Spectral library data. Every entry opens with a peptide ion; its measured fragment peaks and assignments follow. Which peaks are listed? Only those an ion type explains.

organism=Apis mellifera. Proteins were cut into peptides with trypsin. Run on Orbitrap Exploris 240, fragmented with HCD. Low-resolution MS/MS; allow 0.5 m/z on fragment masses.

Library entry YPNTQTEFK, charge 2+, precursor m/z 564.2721
[
120.1 (59) (imm. F)
129.2 (72) (y1-18)
147.2 (100) (y1)
233.2 (47) (a2)
243.2 (25) (b2-18)
261.2 (32) (b2)
294.3 (80) (y2)
524.3 (28) (y4)
753.4 (25) (y6)
867.5 (33) (y7)
]
ID confidence: 99%